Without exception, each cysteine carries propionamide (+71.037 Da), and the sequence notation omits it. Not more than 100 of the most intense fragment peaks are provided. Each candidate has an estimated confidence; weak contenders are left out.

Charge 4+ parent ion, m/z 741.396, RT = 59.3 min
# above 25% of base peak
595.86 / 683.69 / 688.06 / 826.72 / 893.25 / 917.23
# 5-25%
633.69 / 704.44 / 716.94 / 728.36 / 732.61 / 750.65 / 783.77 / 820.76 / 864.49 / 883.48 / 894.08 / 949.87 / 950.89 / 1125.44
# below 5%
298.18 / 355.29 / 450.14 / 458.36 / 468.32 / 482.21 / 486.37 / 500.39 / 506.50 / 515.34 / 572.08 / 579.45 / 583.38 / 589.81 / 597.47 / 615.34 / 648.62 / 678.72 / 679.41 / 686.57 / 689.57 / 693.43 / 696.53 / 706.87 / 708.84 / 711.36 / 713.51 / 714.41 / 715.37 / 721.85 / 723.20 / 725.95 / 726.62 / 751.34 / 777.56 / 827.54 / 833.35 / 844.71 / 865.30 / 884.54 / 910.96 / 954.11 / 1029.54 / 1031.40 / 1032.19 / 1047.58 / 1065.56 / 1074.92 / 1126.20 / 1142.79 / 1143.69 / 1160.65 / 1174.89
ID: LTTGIEVTSYIPGEGHNLQEHSIVLVR (99%)
Formula: C131H212N36O42
Backbone bonds with an ion: 11 of 26
Precursor neutral mass: 2961.555 Da
Peaks accounted for:
| m/z | ion |
|---|---|
| 893.25 | y16++ |
| 917.23 | y25+++ |
| 826.72 | y22+++ or b23+++ |
| 595.86 | y16+++ |
| 688.06 | y18+++ |
| 883.48 | y24+++ |
| 783.77 | y21+++ |
| 716.94 | y19+++ |
| 864.49 | y23+++ |
| 949.87 | y17++ |
| 1125.44 | y20++ |
| 633.69 | y17+++ |
| 1074.92 | y19++ |
| 1031.40 | y18++ |
| 844.71 | y15++ |
| 1174.89 | y21++ |
| 686.57 | y6 |

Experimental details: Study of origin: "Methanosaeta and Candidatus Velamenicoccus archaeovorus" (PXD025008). The sample: run type: fraction series; organism: Methanosaeta and Candidatus Velamenicoccus archaeovorus (enrichment culture); material: cells; medium: methanogenic medium with limonene as carbon source; extract: 10 000 S pellet (10kS cells); fraction: gel slice 10. enzyme=trypsin. The measurements used LTQ Orbitrap Velos as the mass spectrometer and CID for fragmentation. MS2 resolution: low (0.5 m/z tolerance).